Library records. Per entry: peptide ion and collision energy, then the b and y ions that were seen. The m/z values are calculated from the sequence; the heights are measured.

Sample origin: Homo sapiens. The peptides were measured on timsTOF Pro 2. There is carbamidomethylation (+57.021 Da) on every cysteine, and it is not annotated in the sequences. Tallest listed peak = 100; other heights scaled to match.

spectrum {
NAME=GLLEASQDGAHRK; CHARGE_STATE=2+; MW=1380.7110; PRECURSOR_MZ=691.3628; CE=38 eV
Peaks
284.20 : 49 b3+
303.21 : 32 y2+
568.33 : 46 y5+
683.36 : 100 y6+
811.42 : 14 y7+
814.39 : 16 b8+
898.45 : 38 y8+
969.49 : 54 y9+
1098.53 : 43 y10+
1235.61 : 23 b12+
}

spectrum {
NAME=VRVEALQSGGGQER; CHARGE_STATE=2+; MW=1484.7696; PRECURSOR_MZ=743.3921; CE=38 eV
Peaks
484.29 : 51 b4+
668.41 : 100 b6+
690.32 : 81 y7+
796.47 : 63 b7+
818.38 : 65 y8+
1002.50 : 60 y10+
1131.54 : 68 y11+
1311.67 : 64 b13+
}

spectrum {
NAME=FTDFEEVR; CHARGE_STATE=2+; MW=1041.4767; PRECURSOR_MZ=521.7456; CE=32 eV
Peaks
274.19 : 83 y2+
364.15 : 100 b3+
403.23 : 68 y3+
532.27 : 16 y4+
679.34 : 53 y5+
794.37 : 53 y6+
895.42 : 41 y7+
}

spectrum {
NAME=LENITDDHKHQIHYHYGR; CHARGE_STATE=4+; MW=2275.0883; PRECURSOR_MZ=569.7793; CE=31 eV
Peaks
243.13 : 18 b2+
357.18 : 100 b3+
395.20 : 51 y3+
532.26 : 27 y4+
537.27 : 45 y8++
605.80 : 34 y9++
669.84 : 44 y10++
695.33 : 38 y5+
738.37 : 38 y11++
795.89 : 72 y12++
832.38 : 40 y6+
853.40 : 46 y13++
903.92 : 54 y14++
945.47 : 52 y7+
1017.49 : 7 y16++
1073.53 : 14 y8+
1210.59 : 7 y9+
}

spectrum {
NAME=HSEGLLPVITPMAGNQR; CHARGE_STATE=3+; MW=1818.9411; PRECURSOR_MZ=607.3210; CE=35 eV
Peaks
367.70 : 74 b7++
417.22 : 55 y3+
417.23 : 79 b8++
474.24 : 85 y4+
494.26 : 19 y9++
524.25 : 47 b5+
545.28 : 99 y5+
637.33 : 78 b6+
638.34 : 58 b12++
676.32 : 70 y6+
705.40 : 100 y13++
773.37 : 56 y7+
833.45 : 76 b8+
874.42 : 38 y8+
946.54 : 38 b9+
987.50 : 28 y9+
1047.58 : 39 b10+
}

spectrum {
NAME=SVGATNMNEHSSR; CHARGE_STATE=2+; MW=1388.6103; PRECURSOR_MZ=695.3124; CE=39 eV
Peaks
244.13 : 39 b3+
315.17 : 98 b4+
486.24 : 55 y4+
530.26 : 39 b6+
615.28 : 53 y5+
729.33 : 17 y6+
860.37 : 100 y7+
904.38 : 7 b9+
974.41 : 61 y8+
1041.44 : 19 b10+
1075.46 : 61 y9+
1146.50 : 23 y10+
1203.52 : 46 y11+
}

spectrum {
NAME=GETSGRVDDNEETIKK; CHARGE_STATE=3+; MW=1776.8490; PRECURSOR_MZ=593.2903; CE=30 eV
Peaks
275.21 : 56 y2+
488.75 : 11 y8++
489.34 : 58 y4+
588.27 : 71 b6+
618.38 : 36 y5+
745.88 : 81 y13++
747.42 : 63 y6+
796.40 : 100 y14++
802.37 : 34 b8+
861.47 : 41 y7+
917.40 : 66 b9+
1031.44 : 73 b10+
1160.48 : 39 b11+
1289.52 : 44 b12+
}

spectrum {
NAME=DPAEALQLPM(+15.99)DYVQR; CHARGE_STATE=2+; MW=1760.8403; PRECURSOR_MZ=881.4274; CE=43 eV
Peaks
284.12 : 100 b3+
402.25 : 70 y3+
413.17 : 54 b4+
484.20 : 65 b5+
565.31 : 57 y4+
597.29 : 68 b6+
725.35 : 79 b7+
838.43 : 41 b8+
924.42 : 42 y7+
1037.51 : 98 y8+
1165.57 : 19 y9+
1278.65 : 24 y10+
1478.73 : 43 y12+
}

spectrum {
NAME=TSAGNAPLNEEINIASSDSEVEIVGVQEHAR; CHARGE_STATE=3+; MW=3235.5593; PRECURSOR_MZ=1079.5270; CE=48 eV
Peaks
448.24 : 100 y8++
502.23 : 38 b6+
504.78 : 74 y9++
599.28 : 36 b7+
618.84 : 73 y11++
640.32 : 57 y5+
712.36 : 49 b8+
796.41 : 48 y7+
826.41 : 60 b9+
871.42 : 74 y16++
895.47 : 71 y8+
906.94 : 74 y17++
963.48 : 69 y18++
1008.56 : 31 y9+
1020.50 : 57 y19++
1084.49 : 30 b11+
1137.60 : 8 y10+
1197.57 : 36 b12+
1236.67 : 63 y11+
1263.11 : 58 y23++
1311.62 : 36 b13+
1319.65 : 56 y24++
1365.71 : 60 y12+
1368.18 : 53 y25++
1424.70 : 9 b14+
1531.73 : 65 b30++
}

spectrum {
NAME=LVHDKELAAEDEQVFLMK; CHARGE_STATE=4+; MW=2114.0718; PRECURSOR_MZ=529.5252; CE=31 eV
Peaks
213.16 : 31 b2+
269.66 : 24 y4++
278.15 : 37 y2+
391.24 : 42 y3+
453.76 : 60 b8++
489.27 : 44 b9++
505.25 : 20 y8++
538.31 : 21 y4+
593.34 : 23 b5+
605.29 : 32 y10++
611.31 : 100 b11++
637.37 : 30 y5+
675.83 : 28 b12++
722.38 : 9 b6+
739.86 : 39 b13++
765.43 : 20 y6+
835.47 : 34 b7+
862.93 : 21 b15++
894.48 : 38 y7+
906.50 : 29 b8+
919.47 : 22 b16++
977.54 : 30 b9+
1009.50 : 25 y8+
1221.61 : 16 b11+
}

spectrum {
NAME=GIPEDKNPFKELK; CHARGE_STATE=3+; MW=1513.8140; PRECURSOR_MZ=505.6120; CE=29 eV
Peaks
260.20 : 32 y2+
381.23 : 42 y6++
389.24 : 18 y3+
502.30 : 76 y8++
517.33 : 41 y4+
559.81 : 34 y9++
624.34 : 37 y10++
672.86 : 100 y11++
761.46 : 26 y6+
875.50 : 21 y7+
1118.62 : 18 y9+
1247.66 : 29 y10+
}

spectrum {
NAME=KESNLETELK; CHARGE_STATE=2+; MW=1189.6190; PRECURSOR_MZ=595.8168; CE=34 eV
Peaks
619.33 : 30 y5+
732.41 : 100 y6+
931.44 : 66 b8+
933.49 : 81 y8+
1044.52 : 53 b9+
1062.53 : 31 y9+
}

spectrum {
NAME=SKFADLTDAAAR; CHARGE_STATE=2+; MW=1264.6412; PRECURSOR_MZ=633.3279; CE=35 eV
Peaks
216.13 : 21 b2+
363.20 : 23 b3+
388.23 : 23 y4+
434.24 : 49 b4+
503.26 : 39 y5+
549.27 : 17 b5+
604.30 : 18 y6+
717.39 : 20 y7+
763.40 : 6 b7+
832.42 : 24 y8+
878.43 : 18 b8+
903.45 : 25 y9+
949.46 : 3 b9+
1050.52 : 100 y10+
}